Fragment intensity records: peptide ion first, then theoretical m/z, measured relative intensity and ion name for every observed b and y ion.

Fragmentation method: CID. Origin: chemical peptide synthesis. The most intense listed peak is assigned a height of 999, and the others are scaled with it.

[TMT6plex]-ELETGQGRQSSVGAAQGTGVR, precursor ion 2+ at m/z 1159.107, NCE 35
858.940,999 (y18^2)
980.004,943 (y20^2)
1072.051,517 (b20^2)
1002.533,236 (y11)
915.501,225 (y10)
1100.590,213 (b8)
601.339,202 (b3)
1022.516,180 (b19^2)
1089.565,180 (y12)
816.432,157 (y9)
1217.623,157 (y13)
850.942,146 (b15^2)
887.467,123 (b6)
751.394,101 (b12^2)
759.411,101 (y8)
808.417,101 (y17^2)
1501.781,101 (b12)
943.482,90 (b17^2)
1228.648,90 (b9)
923.462,79 (y19^2)
944.489,79 (b7)
1700.876,79 (b15)
1828.935,79 (b16)
658.344,67 (b10^2)
472.297,56 (b2)
702.387,56 (b4)
1315.680,56 (b10)
1430.746,56 (y15)
1558.804,56 (y16)
779.906,45 (y16^2)
1615.826,45 (y17)
489.278,34 (y5)
617.337,34 (y6)
1716.874,34 (y18)
359.213,22 (b1)
688.374,22 (y7)
1629.839,22 (b14)
1885.957,22 (b17)
432.257,11 (y4)
458.254,11 (y10^2)
545.286,11 (y12^2)
815.423,11 (b14^2)
1402.712,11 (b11)
1987.004,11 (b18)

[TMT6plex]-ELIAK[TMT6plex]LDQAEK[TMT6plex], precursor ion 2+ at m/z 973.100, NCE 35
1241.787,999 (b7)
704.414,589 (y4)
793.998,350 (y10^2)
1360.820,260 (y8)
1013.676,250 (b5)
932.525,240 (y6)
819.441,230 (y5)
472.297,190 (b2)
1569.925,180 (b10)
376.276,170 (y1)
585.381,170 (b3)
1289.783,150 (y7)
785.466,140 (b10^2)
1126.760,140 (b6)
359.213,130 (b1)
621.397,130 (b7^2)
505.318,110 (y2)
656.418,110 (b4)
680.914,100 (y8^2)
576.355,90 (y3)
1369.846,90 (b8)
1473.904,80 (y9)
737.456,70 (y9^2)
1440.883,70 (b9)
1586.988,60 (y10)
645.395,50 (y7^2)
720.945,50 (b9^2)
685.426,40 (b8^2)
507.342,10 (b5^2)
563.884,10 (b6^2)

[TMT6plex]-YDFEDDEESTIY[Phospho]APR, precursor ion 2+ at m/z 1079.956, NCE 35
1014.425,999 (b6)
899.398,959 (b5)
1260.514,599 (y10)
508.260,589 (b2)
887.402,400 (y7)
1016.445,390 (y8)
1272.511,390 (b8)
1651.652,360 (y13)
784.371,270 (b4)
1143.468,240 (b7)
1145.487,230 (y9)
586.238,200 (y4)
800.370,150 (y6)
1375.541,150 (y11)
699.323,130 (y5)
1573.674,130 (b11)
1359.543,100 (b9)
393.234,90 (b1)
508.726,90 (y8^2)
655.329,90 (b3)
1816.704,90 (b12)
1887.741,90 (b13)
1460.590,70 (b10)
1766.679,70 (y14)
343.209,50 (y3)
1504.584,30 (y12)
1984.794,30 (b14)
752.796,10 (y12^2)
883.843,10 (y14^2)

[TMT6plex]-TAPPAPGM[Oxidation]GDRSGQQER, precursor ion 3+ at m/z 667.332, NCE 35
430.720,999 (y7^2)
402.255,333 (b2)
799.871,333 (y15^2)
913.439,333 (b16^2)
331.218,111 (b1)
617.300,111 (y5)
704.332,111 (y6)
835.389,111 (y16^2)
1140.556,111 (b10)

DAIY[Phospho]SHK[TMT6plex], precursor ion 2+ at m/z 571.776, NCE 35
514.262,999 (y6^2)
478.744,879 (y5^2)
422.202,749 (y4^2)
376.276,709 (y1)
600.367,589 (y3)
513.335,529 (y2)
843.396,330 (y4)
543.185,270 (b4)
767.276,180 (b6)
300.155,130 (b3)
630.217,60 (b5)
187.071,30 (b2)
956.480,30 (y5)
384.142,20 (b6^2)